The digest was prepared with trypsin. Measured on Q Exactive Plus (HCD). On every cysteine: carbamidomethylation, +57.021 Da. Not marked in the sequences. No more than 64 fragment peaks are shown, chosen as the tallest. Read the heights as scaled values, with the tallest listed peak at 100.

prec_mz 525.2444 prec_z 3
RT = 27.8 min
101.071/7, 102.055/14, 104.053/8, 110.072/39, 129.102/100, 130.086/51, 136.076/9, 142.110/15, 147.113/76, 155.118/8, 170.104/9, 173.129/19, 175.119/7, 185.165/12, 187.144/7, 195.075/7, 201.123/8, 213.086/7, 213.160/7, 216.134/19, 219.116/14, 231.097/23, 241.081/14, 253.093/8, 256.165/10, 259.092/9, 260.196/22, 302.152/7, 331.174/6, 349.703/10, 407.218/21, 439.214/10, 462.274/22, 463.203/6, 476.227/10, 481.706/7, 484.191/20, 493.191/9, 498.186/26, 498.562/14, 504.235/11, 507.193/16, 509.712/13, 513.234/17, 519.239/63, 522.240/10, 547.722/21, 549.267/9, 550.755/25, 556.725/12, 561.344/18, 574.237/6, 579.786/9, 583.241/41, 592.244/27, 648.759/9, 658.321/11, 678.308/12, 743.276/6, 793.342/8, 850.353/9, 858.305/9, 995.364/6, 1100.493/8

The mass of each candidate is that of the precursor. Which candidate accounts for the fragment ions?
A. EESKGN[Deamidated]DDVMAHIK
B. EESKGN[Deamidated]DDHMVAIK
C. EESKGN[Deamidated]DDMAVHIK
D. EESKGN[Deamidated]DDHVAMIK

Option D: EESKGN[Deamidated]DDHVAMIK. Number of matched b and y ions: 9 for A, 11 for B, 9 for C and 14 for D.

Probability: 95%
Interpreted peaks: a1+ = 102.06; imm M = 104.05; imm H = 110.07; y1-H2O+ = 129.10; y1-NH3+ = 130.09; y1+ = 147.11; internal-SK = 216.13; a2+ = 231.10; b2-H2O+ = 241.08; internal-DH = 253.09; b2+ = 259.09; y2+ = 260.20; internal-VAM = 302.15; y6++ = 349.70; y7++ = 407.22; y12+++ = 439.21; y4+ = 462.27; b9-H2O++ = 498.19; b9++ = 507.19; b5-H2O+ = 513.23; parent-H2O+++ = 519.24; y9++ = 522.24; b10-H2O++ = 547.72; y10++ = 550.76; b10++ = 556.73; y5+ = 561.34; b11-H2O++ = 583.24; b11++ = 592.24; b12-H2O++ = 648.76; y12++ = 658.32; b7-H2O+ = 743.28; b8-H2O+ = 858.31; b9-H2O+ = 995.36; y10+ = 1100.49